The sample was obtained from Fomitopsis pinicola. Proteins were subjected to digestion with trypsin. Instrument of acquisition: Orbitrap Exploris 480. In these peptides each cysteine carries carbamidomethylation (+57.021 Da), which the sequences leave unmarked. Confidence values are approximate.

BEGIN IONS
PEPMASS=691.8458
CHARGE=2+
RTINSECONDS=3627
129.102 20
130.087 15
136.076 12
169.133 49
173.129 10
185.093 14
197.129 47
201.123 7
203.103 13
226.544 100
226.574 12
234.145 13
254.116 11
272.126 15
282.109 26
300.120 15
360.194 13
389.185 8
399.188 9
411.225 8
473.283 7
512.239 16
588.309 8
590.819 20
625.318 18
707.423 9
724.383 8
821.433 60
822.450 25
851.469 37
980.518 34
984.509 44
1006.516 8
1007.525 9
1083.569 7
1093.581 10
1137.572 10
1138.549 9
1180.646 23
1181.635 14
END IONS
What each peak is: 129.10 is y1-H2O, 130.09 is y1-NH3, 136.08 is immonium Y, 234.15 is y2, 272.13 is a3, 282.11 is b3-H2O, 300.12 is b3, 360.19 is internal PVY, 399.19 is b4, 411.23 is y7++, 512.24 is y4, 588.31 is internal PVIYD, 590.82 is y10++, 625.32 is y5, 724.38 is y6, 821.43 is y7, 984.51 is y8, 1083.57 is y9, 1180.65 is y10
Best hit: DSPVYPVIYDSK
Estimated confidence: 99%
Lower-ranked matches: n/a
Mods: none
Formula: C64H95N13O21
Precursor error: +0.4 ppm
Share of listed intensity explained: 44%
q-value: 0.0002
From protein: Phenylalanine--tRNA ligase beta subunit (FOMPIDRAFT_1026498, S8DIW7)
Position in protein: 214-225
Measured neutral mass: 1381.677 Da